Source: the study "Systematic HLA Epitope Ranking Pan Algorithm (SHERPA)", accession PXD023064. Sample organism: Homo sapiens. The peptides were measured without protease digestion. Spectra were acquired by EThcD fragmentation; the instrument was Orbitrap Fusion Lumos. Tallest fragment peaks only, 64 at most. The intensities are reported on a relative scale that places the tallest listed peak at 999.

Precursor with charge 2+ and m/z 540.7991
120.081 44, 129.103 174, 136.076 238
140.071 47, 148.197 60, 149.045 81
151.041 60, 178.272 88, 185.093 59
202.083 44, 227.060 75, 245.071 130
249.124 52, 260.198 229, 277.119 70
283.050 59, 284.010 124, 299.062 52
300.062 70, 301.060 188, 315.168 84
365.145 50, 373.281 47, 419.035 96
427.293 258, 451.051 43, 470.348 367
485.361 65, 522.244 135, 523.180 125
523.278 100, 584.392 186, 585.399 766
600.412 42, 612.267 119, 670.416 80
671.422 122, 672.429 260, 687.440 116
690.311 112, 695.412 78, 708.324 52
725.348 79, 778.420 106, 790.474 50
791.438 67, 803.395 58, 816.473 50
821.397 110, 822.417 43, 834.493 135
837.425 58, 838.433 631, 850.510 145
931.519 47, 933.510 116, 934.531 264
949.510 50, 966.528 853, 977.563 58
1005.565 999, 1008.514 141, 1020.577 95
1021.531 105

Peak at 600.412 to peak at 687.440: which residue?
A gap of 87.028 fits serine (S), residue mass 87.032.

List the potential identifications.
ETYSNLIKL (prob. 99%)

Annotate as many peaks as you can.
Imm-Y (136.076) | internal-SN (202.083) | y2 (260.198) | internal-SNL (315.168) | internal-YSN (365.145) | y3 (373.281) | z4 (470.348) | z5 (584.392) | z5+H (585.399) | y5 (600.412) | c5 (612.267) | y6-NH3 (670.416) | z6 (671.422) | z6+H (672.429) | y6 (687.440) | b6-H2O (690.311) | b6 (708.324) | c6 (725.348) | b7-H2O (803.395) | b7 (821.397) | z7 (834.493) | c7-H (837.425) | c7 (838.433) | y7 (850.510) | y8-NH3 (934.531) | b8 (949.510) | c8 (966.528)